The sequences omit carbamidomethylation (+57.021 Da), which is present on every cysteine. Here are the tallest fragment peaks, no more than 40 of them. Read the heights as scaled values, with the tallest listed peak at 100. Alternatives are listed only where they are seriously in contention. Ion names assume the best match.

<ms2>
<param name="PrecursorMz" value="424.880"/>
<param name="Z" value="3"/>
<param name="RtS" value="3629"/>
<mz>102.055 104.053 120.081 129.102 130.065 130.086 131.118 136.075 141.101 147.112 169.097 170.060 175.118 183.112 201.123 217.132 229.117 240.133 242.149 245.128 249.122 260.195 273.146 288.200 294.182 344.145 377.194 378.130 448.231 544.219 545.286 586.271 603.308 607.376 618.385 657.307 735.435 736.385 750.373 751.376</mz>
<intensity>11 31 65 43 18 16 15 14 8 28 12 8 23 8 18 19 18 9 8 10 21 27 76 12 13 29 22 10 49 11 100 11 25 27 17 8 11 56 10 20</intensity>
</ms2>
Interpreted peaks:
* 102.055 = E immonium
* 104.053 = M immonium
* 141.101 = AP-CO internal
* 169.097 = AP internal
* 175.118 = y1
* 201.123 = a2
* 229.117 = b2
* 240.133 = AAP internal
* 273.146 = y5²⁺
* 344.145 = b3
* 377.194 = y3
* 448.231 = y4
* 545.286 = y5
* 586.271 = b5
* 657.307 = b6
What it could be:
* LDDLEAAPAAMR, 0.99
PTMs: none
Elemental formula: C53H89N15O19S
Monoisotopic mass: 1271.6180 Da
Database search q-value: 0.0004
From protein: phosphoenolpyruvate carboxylase (AXG93_2442s1010, A0A176VE82)
Neutral mass: 1271.618 Da

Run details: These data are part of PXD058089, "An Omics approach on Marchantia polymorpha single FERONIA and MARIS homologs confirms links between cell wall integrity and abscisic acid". The origin of the sample is Marchantia polymorpha. For digestion, trypsin was used. Spectra were recorded on Q Exactive Plus using HCD fragmentation.